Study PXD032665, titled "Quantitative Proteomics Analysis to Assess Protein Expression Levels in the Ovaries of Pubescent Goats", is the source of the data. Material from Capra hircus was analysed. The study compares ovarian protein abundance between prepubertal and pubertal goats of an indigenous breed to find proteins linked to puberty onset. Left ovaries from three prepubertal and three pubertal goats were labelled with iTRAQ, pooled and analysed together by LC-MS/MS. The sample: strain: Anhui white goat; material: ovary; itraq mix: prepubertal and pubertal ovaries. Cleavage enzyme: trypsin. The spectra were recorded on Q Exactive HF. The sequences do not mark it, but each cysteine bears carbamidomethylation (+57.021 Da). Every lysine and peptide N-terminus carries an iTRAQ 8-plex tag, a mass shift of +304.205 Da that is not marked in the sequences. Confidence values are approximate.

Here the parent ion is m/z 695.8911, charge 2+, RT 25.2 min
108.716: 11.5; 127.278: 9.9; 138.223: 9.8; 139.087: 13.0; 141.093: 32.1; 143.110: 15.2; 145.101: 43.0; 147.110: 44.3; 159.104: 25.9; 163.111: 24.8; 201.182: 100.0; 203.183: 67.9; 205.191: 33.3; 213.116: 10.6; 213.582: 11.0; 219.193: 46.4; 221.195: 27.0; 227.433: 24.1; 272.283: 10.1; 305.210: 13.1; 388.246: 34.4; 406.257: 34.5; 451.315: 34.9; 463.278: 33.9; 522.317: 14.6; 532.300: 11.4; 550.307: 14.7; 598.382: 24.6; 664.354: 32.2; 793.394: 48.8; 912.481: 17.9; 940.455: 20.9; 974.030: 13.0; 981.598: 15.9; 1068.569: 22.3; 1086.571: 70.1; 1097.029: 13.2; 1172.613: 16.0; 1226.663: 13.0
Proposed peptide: TGSNEFK
Estimated probability: 0.99
Not ruled out: none in contention
Modifications: only the fixed ones
Calculated mass: 1389.7714 Da
Mass error: -2.7 ppm
Bonds covered: 6 of 6
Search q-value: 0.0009
Species: Capra hircus
Residues the ladder does not order: none
Annotation:
108.716: 11.5 ?; 127.278: 9.9 ?; 138.223: 9.8 ?; 139.087: 13.0 ?; 141.093: 32.1 ?; 143.110: 15.2 ?; 145.101: 43.0 ?; 147.110: 44.3 ?; 159.104: 25.9 ?; 163.111: 24.8 ?; 201.182: 100.0 ?; 203.183: 67.9 ?; 205.191: 33.3 ?; 213.116: 10.6 ?; 213.582: 11.0 ?; 219.193: 46.4 ?; 221.195: 27.0 ?; 227.433: 24.1 ?; 272.283: 10.1 ?; 305.210: 13.1 intact tag; 388.246: 34.4 ?; 406.257: 34.5 b1+; 451.315: 34.9 y1+; 463.278: 33.9 b2+; 522.317: 14.6 a3+; 532.300: 11.4 b3-H2O+; 550.307: 14.7 b3+; 598.382: 24.6 y2+; 664.354: 32.2 b4+; 793.394: 48.8 b5+; 912.481: 17.9 ?; 940.455: 20.9 b6+; 974.030: 13.0 ?; 981.598: 15.9 ?; 1068.569: 22.3 ?; 1086.571: 70.1 ?; 1097.029: 13.2 ?; 1172.613: 16.0 ?; 1226.663: 13.0 ?